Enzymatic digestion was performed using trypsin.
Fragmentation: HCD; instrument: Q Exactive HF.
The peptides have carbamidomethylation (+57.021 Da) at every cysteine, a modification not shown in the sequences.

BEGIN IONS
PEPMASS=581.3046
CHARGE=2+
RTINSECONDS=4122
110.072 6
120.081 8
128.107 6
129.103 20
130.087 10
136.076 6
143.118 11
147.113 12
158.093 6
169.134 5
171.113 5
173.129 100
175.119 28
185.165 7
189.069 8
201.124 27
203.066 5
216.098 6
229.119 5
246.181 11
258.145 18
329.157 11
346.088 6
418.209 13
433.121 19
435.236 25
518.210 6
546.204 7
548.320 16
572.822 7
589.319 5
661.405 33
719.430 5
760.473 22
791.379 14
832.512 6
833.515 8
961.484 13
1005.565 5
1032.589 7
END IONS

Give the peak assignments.
147.113 y1+ | 246.181 y2+ | 589.319 y5+ | 791.379 y7+ | 961.484 y9+ | 201.124 b2+ | 258.145 b3+ | 129.103 y1-H2O+ | 130.087 y1-NH3+ | 173.129 a2+ | 346.088 internal-DDD | 433.121 internal-SDDD

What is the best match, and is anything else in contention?
  SLGLSDDDIVK, probability 99%

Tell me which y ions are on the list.
y1, y2, y5, y7 and y9.

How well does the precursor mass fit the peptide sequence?
The calculated value is m/z 581.3035, and the resulting error is +1.9 ppm.

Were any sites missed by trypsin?
No missed cleavages.